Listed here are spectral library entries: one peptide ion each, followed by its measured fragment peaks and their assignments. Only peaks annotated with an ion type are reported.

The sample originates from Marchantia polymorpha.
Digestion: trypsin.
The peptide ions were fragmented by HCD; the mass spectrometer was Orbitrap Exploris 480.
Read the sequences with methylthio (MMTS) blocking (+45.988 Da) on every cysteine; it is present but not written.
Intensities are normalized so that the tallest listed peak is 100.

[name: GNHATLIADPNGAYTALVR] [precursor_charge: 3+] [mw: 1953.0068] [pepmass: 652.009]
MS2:
(136.075,38%) Y immonium
(172.072,10%) b2+
(175.119,29%) y1+
(185.092,9%) DP-CO internal
(212.103,32%) PN internal
(213.087,16%) DP internal
(269.124,18%) PNG internal
(309.130,20%) b3+
(380.168,28%) b4+
(387.272,18%) y3+
(458.309,22%) y4+
(481.213,18%) b5+
(559.354,63%) y5+
(576.288,37%) b6-H2O+
(594.300,44%) b6+
(707.384,25%) b7+
(722.418,100%) y6+
(778.419,15%) b8+
(793.458,15%) y7+
(850.476,71%) y8+
(893.445,20%) b9+
(946.503,12%) y9-H2O+
(964.521,42%) y9+
(1044.544,20%) y10-NH3+
(1061.577,23%) y10+
How sure: very high, 99%

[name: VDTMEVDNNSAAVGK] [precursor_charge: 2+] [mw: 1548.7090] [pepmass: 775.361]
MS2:
(129.102,19%) y1-H2O+
(130.086,6%) y1-NH3+
(147.113,16%) y1+
(157.097,20%) VG internal
(186.123,14%) y2-H2O+
(187.107,23%) a2+
(201.123,6%) EV-CO internal
(204.134,100%) y2+
(205.100,35%) TM-CO internal
(215.102,70%) b2+
(217.081,17%) DT internal
(229.117,5%) EV internal
(233.095,34%) TM internal
(261.090,33%) ME internal
(298.139,44%) b3-H2O+
(303.202,40%) y3+
(316.150,90%) b3+
(330.111,18%) DTM-H2O internal
(344.157,5%) NSAA internal
(348.122,7%) DTM internal
(360.158,11%) MEV internal
(362.137,23%) TME internal
(374.239,42%) y4+
(429.179,9%) b4-H2O+
(445.275,19%) y5+
(447.188,5%) b4+
(477.164,24%) DTME internal
(532.307,18%) y6+
(558.221,15%) b5-H2O+
(576.232,20%) b5+
(646.351,13%) y7+
(743.367,5%) y8-NH3+
(760.393,36%) y8+
(858.393,8%) y9-NH3+
(875.420,90%) y9+
(957.465,7%) y10-NH3+
(974.488,79%) y10+
(1085.520,15%) y11-H2O+
(1086.509,10%) y11-NH3+
(1103.530,68%) y11+
(1234.569,20%) y12+
(1335.617,9%) y13+
(1450.641,6%) y14+
How sure: very high, 99%

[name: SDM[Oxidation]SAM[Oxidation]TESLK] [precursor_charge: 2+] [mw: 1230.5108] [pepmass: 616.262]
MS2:
(129.102,65%) y1-H2O+
(130.086,59%) y1-NH3+
(147.112,100%) y1+
(175.071,31%) a2+
(203.066,42%) b2+
(260.196,15%) y2+
(286.103,19%) b3-CH4SO+
(332.090,16%) b3-H2O+
(347.228,44%) y3+
(350.102,27%) b3+
(432.711,12%) y8-H2O++
(476.271,19%) y4+
(559.304,20%) y5-H2O+
(577.317,47%) y5+
(724.354,52%) y6+
(731.392,38%) y7-CH4SO+
(795.395,63%) y7+
(818.422,79%) y8-CH4SO+
(864.411,22%) y8-H2O+
(882.419,89%) y8+
(965.459,22%) y9-CH4SO+
How sure: very high, 99%

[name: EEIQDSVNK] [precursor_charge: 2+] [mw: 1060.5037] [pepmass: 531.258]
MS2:
(129.102,100%) y1-H2O+
(130.086,79%) y1-NH3+
(147.113,60%) y1+
(231.097,81%) a2+
(241.082,48%) b2-H2O+
(244.129,20%) y2-NH3+
(259.092,78%) b2+
(261.155,69%) y2+
(354.165,17%) b3-H2O+
(447.255,39%) y4+
(562.282,60%) y5+
(672.332,18%) y6-H2O+
(673.315,62%) y6-NH3+
(690.343,52%) y6+
(803.423,38%) y7+
How sure: very high, 99%